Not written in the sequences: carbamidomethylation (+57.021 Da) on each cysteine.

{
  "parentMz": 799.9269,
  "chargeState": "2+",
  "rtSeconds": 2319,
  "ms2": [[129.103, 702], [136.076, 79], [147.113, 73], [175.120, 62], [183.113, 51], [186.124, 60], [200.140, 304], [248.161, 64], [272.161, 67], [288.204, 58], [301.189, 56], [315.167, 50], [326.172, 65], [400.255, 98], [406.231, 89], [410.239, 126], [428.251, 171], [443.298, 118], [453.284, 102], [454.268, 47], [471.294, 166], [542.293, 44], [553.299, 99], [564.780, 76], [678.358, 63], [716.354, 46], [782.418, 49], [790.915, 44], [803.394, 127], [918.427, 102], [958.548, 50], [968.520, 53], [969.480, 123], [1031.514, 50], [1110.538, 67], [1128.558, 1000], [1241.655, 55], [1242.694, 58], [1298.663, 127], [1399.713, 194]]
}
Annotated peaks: y1 (147.113), y2 (248.161), y4 (406.231), y5 (553.299), y6 (716.354), y7 (803.394), y8 (918.427), y9 (1031.514), y10 (1128.558), y10^2+ (564.780), y11 (1241.655), y12 (1298.663), y13 (1399.713), b2 (200.140), b3 (301.189), b5 (471.294), y1-H2O (129.103), y10-H2O (1110.538), b2-NH3 (183.113), b5-H2O (453.284), b5-NH3 (454.268), a5 (443.298), prec-H2O^2+ (790.915), internal-TGL (272.161), internal-PID (326.172), internal-KTGL (400.255), imm(Y) (136.076)
What it could be:
* AKTGLPIDSYFSATK, 99%
Modifications: none; Explained intensity: 81%; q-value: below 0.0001; Protein: Glycerol kinase (glpK, A0A0J5XDW6); Observed mass: 1597.839 Da; Order taken from the database: A1-K2, S12-A13

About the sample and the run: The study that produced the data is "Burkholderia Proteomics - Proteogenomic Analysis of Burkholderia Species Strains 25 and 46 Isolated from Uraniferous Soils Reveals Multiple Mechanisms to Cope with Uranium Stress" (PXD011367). Species sampled: Burkholderia sp. H5.7(2011). Conditions of this sample: strain: SRS-46; genome: SAMN08567954; material: cells; treatment: untreated (no uranium); dose: 0 µM uranium; time: 1 day; medium: 4 M medium with 0.04% yeast extract. Proteolysis: trypsin. Instrument for these spectra: Q Exactive.